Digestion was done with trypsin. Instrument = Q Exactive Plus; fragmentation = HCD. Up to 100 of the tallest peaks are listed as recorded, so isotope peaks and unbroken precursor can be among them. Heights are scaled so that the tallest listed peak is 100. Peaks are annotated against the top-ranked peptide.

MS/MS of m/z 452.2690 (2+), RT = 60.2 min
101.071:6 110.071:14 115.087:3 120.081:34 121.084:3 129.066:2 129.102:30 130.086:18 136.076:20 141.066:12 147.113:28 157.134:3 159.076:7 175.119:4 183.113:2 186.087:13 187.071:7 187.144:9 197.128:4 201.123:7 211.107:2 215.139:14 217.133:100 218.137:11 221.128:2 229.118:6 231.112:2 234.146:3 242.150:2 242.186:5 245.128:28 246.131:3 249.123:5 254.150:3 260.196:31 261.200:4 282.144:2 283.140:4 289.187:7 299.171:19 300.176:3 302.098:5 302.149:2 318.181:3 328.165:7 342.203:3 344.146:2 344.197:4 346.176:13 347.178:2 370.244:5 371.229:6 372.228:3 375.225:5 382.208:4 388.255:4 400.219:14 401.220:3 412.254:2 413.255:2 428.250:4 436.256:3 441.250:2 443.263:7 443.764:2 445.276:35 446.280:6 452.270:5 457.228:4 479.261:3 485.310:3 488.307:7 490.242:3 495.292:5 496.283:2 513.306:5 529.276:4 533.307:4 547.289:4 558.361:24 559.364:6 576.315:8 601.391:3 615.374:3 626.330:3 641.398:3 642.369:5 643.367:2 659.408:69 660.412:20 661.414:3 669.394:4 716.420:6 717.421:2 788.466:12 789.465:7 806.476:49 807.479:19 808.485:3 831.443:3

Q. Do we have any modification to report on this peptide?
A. No, there is none to report.

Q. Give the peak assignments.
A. a2 = 217.133, y6 = 659.408, y7 = 806.476, y4 = 445.276, immonium F = 120.081, y2 = 260.196, y1-H2O = 129.102, y1 = 147.113, b2 = 245.128, y5 = 558.361, y6 13C = 660.412, internal LGQ = 299.171, y7 13C = 807.479, y1-NH3 = 130.086, internal TL = 215.139, internal TLGQ = 400.219, internal GQ = 186.087, b3 = 346.176, y7-H2O = 788.466, a2 13C = 218.137, internal TL-CO = 187.144, y7-H2O 13C = 789.465, p-H2O^2 = 443.263, b3-H2O = 328.165, immonium Q = 101.071, y3-NH3 = 371.229, y4 13C = 446.280, y5 13C = 559.364, internal FT = 249.123, y3-H2O = 370.244, p^2 = 452.270, y2-H2O = 242.186, y2 13C = 261.200, y3 = 388.255, internal TL-H2O = 197.128, y4-NH3 = 428.250, b2 13C = 246.131, y7 13C2 = 808.485, y6-H2O = 641.398, immonium F 13C = 121.084, b6-H2O = 626.330, internal LGQ 13C = 300.176, y6 13C2 = 661.414, a3 = 318.181, internal TLGQ 13C = 401.220, internal LGQL = 412.254, b3 13C = 347.178, p-H2O^2 13C = 443.764, internal QL = 242.150, internal FT-CO = 221.128, internal FT-H2O = 231.112, b4-H2O = 441.250

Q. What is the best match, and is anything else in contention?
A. PFTLGQLK
Certainty: very strong
Runners-up: none close

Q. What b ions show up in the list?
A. b2 and b3.

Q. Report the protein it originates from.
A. Apoptotic chromatin condensation inducer in the nucleus (ACIN1, Q9UKV3), residues 1022 to 1029.